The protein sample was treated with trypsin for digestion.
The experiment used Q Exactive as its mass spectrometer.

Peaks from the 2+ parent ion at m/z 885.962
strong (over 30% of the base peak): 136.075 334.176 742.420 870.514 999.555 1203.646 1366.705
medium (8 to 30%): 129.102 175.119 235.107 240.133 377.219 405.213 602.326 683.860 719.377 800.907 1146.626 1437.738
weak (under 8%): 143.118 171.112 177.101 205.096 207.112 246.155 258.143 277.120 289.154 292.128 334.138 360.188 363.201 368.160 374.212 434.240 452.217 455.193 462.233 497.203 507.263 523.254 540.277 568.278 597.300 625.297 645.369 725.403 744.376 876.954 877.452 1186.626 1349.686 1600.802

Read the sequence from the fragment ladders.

Precursor m/z 885.962 at 2+ works out to 1769.909 Da neutral mass.

y-ion series, C-terminus onward, starting at 19.018 (water plus a proton):
y1 175.119: +156.101 = R
y2 246.155: +71.036 = A
y3 374.212: +128.057 = Q
y? 645.369: +271.157 = a gap, left open
y? 742.420: +97.051 = P
y? 870.514: +128.094 = K
y? 999.555: +129.041 = E
y? 1146.626: +147.071 = F
y? 1203.646: +57.020 = G
y? 1366.705: +163.059 = Y
y? 1437.738: +71.033 = A
y? 1600.802: +163.064 = Y
Gap from the last y ion to MH+: 170.11 = a gap (could be A + V, or G + L/I, in either order)

Beginning at a proton (1.007), read the b ions from the N-terminus:
b2 171.112: +170.105 = a gap (could be A + V, or G + L/I, in either order)
b3 334.176: +163.064 = Y
b4 405.213: +71.037 = A
b5 568.278: +163.065 = Y
b6 625.297: +57.019 = G

What the steps support is [gap 170.105]YAYGFEKP[gap 271.157]QAR; they leave the rest open.

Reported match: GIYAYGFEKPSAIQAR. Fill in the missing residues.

170.105 Da is GI, whose residues add up to 170.106.
271.157 Da is SAI, whose residues add up to 271.153.
Its calculated mass is 1769.910 Da, and the precursor gives 1769.909.

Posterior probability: 99%
Assigned peaks: 175.119 [y1 +R], 246.155 [y2 +A], 374.212 [y3 +Q], 645.369 [y6 +SAI], 742.420 [y7 +P], 870.514 [y8 +K], 999.555 [y9 +E], 1146.626 [y10 +F], 1203.646 [y11 +G], 602.326 [y11++], 1366.705 [y12 +Y], 683.860 [y12++], 1437.738 [y13 +A], 719.377 [y13++], 1600.802 [y14 +Y], 800.907 [y14++], 171.112 [b2 +GI], 334.176 [b3 +Y], 405.213 [b4 +A], 568.278 [b5 +Y], 625.297 [b6 +G], 1186.626 [y11-NH3], 1349.686 [y12-NH3], 143.118 [a2], 377.219 [a4], 540.277 [a5], 597.300 [a6], 876.954 [p-H2O++], 877.452 [p-NH3++], 177.101 [int GF-CO], 205.096 [int GF], 207.112 [int YA-CO], 235.107 [int YA], 240.133 [int EK-H2O], 258.143 [int EK], 277.120 [int FE], 292.128 [int AYG], 334.138 [int GFE], 368.160 [int YGF], 455.193 [int YAYG], 462.233 [int GFEK], 497.203 [int YGFE], 136.075 [Y immonium]